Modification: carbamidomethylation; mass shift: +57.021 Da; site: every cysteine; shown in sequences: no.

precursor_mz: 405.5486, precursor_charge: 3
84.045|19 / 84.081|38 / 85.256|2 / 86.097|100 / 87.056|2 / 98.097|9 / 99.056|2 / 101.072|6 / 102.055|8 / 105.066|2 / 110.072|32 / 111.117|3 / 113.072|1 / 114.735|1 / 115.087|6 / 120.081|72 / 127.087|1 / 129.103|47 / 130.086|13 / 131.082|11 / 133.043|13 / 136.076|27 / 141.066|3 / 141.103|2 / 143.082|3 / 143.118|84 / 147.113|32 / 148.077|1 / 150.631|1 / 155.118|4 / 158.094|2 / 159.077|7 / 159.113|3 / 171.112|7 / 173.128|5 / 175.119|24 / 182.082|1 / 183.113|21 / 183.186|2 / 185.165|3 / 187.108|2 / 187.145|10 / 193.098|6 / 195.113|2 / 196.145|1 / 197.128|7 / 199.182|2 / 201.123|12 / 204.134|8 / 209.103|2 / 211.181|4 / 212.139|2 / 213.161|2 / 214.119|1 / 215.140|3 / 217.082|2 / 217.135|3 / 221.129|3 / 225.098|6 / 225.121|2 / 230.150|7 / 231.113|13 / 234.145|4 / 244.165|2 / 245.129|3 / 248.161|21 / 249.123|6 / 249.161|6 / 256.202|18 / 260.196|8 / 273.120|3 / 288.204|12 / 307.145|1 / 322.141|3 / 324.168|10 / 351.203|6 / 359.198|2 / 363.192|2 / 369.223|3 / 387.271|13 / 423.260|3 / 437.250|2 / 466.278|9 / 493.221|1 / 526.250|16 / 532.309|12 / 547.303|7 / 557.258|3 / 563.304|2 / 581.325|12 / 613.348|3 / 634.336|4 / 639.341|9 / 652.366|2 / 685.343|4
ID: HSVIGSSCVIR (near certain)
Calculated mass: 1213.6237 Da
Precursor error: +0.2 ppm
Intensity explained: 24%
Protein match: Translation initiation factor eIF2B subunit gamma (Eif2b3, B1AUN2)
Residues: 372-382
Protein's organism: Mus musculus
Peak labels: imm L/I at 86.10 | imm H at 110.07 | imm C(cam) at 133.04 | y1-NH3+ at 158.09 | y1+ at 175.12 | b2+ at 225.10 | y2+ at 288.20 | b3+ at 324.17 | y3+ at 387.27 | b4+ at 437.25 | y4+ at 547.30 | y5+ at 634.34

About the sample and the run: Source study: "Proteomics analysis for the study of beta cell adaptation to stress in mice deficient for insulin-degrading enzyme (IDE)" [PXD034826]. The material is from Mus musculus. Sample details: strain: NOD; material: pancreatic islets. enzyme=trypsin. The mass spectrometer used for acquisition was timsTOF. Peaks come from MaxQuant's processed lists, in which most multiply charged fragments are given as 1+.